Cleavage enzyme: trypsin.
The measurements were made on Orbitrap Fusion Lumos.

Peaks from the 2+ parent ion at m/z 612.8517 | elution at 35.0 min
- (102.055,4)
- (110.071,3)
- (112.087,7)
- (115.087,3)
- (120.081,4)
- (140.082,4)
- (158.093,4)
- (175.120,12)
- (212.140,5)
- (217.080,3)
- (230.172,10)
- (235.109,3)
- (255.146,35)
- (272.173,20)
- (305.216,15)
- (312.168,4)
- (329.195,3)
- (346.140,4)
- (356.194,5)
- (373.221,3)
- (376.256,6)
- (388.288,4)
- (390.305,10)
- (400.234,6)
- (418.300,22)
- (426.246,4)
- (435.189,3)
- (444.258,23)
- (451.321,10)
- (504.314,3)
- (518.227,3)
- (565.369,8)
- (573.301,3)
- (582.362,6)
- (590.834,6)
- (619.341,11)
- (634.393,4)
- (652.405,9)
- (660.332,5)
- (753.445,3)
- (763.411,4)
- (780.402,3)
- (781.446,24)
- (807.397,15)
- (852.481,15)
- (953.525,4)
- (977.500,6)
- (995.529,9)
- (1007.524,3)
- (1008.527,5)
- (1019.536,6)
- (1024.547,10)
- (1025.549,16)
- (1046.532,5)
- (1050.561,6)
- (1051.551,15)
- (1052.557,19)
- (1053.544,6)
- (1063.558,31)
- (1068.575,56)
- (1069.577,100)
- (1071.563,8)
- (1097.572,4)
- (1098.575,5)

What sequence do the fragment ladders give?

The precursor at m/z 612.8517, charge 2+, has a neutral mass of 1223.689 Da.

y series | from C-terminus | start H2O + H+ (19.018):
y1 175.120: +156.102 = R
y2 272.173: +97.053 = P
y3 373.221: +101.048 = T
y4 444.258: +71.037 = A
y5 573.301: +129.043 = E
y6 660.332: +87.031 = S
y7 807.397: +147.065 = F
From the final y ion to the full peptide (MH+): 417.30 = L/I with the terminal +304.21

b series, N-terminal end first, starting from the mass of a proton (1.007):
b1 418.300: +417.293 = L/I with the terminal +304.21
b2 565.369: +147.069 = F
b3 652.405: +87.036 = S
b4 781.446: +129.041 = E
b5 852.481: +71.035 = A
b6 953.525: +101.044 = T
Going from the last b ion to the whole peptide (MH+ minus water): 253.16 = tentatively P + R, order unknown

For the matched peptide, [+304.2071]-IFSEATPR, the calculated mass is 1223.683 Da. The masses do not tell L from I, so that choice is not read from the ladders.

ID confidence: 99%
Assignments: 102.055 [Imm-E], 112.087 [Imm-R-NH3], 120.081 [Imm-F], 158.093 [y1-NH3], 175.120 [y1], 255.146 [y2-NH3], 272.173 [y2], 305.216 [cleaved tag], 356.194 [y3-NH3], 373.221 [y3], 390.305 [a1], 418.300 [b1], 426.246 [y4-H2O], 435.189 [internal FSEA], 444.258 [y4], 565.369 [b2], 573.301 [y5], 634.393 [b3-H2O], 652.405 [b3], 660.332 [y6], 753.445 [a4], 781.446 [b4], 807.397 [y7], 852.481 [b5], 953.525 [b6]